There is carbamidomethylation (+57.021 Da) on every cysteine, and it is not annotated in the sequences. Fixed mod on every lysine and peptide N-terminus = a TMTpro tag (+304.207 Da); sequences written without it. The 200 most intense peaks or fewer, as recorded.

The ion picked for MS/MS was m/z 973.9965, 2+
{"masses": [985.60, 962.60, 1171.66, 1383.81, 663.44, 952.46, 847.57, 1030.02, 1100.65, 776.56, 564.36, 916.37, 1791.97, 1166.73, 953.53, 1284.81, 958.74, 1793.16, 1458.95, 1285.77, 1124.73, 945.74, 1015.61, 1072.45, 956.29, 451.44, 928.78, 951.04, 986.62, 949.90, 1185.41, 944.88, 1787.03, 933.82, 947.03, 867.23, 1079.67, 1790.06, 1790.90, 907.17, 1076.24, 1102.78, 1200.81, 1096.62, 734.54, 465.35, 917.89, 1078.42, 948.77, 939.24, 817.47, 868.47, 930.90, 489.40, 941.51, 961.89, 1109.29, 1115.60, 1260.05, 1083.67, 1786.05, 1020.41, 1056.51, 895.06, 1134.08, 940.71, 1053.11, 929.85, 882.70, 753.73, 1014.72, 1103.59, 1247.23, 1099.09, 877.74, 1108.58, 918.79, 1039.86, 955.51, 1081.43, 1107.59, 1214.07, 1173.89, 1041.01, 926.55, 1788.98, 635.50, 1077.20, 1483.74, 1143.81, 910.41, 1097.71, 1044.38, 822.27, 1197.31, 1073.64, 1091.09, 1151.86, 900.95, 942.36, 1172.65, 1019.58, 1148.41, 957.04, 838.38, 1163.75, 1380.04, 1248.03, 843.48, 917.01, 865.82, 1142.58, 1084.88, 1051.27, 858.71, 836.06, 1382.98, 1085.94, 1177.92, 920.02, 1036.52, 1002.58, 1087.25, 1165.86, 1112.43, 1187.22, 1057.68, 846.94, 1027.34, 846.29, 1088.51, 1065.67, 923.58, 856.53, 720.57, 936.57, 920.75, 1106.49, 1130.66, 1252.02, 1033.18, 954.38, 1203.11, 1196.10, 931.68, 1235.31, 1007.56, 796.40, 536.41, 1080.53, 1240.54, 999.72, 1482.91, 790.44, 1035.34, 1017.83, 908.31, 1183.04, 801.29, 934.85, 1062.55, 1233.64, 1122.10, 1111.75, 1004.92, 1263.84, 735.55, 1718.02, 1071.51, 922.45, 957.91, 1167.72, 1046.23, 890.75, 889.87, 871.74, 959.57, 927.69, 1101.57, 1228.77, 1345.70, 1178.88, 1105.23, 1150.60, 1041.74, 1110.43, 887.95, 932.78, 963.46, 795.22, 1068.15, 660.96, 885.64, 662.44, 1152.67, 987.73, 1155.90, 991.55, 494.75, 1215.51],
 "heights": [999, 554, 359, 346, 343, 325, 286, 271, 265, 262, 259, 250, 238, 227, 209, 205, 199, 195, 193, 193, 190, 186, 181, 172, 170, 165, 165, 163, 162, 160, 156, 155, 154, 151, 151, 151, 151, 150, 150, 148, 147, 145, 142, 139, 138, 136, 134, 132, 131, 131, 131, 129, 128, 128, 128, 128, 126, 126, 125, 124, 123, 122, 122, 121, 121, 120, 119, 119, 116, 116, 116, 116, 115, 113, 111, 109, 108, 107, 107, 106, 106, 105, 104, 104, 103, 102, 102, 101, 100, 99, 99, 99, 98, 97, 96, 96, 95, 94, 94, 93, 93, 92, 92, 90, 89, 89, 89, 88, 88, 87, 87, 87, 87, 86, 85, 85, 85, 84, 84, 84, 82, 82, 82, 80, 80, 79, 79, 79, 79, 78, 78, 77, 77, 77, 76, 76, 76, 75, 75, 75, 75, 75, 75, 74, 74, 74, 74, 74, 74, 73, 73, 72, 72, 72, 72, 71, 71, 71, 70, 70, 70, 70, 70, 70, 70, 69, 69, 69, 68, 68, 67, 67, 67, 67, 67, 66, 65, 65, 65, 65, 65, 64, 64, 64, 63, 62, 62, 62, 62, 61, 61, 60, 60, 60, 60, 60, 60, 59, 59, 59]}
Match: CVVLADGFYEWQR
Estimated confidence: very strong, 99%
Modified residues: only the fixed ones
Monoisotopic mass: 1945.9681 Da
Precursor error: +5.3 ppm
Explained intensity: 23%
Bonds covered: 9 of 12
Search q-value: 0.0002
Precursor neutral mass: 1945.978 Da
Peak identities:
489.40	y3
985.60	y7
1100.65	y8
1171.66	y9
1284.81	y10
1383.81	y11
1482.91	y12
465.35	b1
564.36	b2
663.44	b3
776.56	b4
847.57	b5
962.60	b6
1019.58	b7
1166.73	b8
536.41	a2
635.50	a3
963.46	b6 M+1
986.62	y7 M+1
1101.57	y8 M+1
1167.72	b8 M+1
1172.65	y9 M+1
1285.77	y10 M+1

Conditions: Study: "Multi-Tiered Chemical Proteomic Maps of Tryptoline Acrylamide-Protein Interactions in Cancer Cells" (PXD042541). organism=Homo sapiens. Peptides were generated by digestion with trypsin. Fragment ions were generated by CID. Low-resolution MS/MS; allow 0.5 m/z on fragment masses.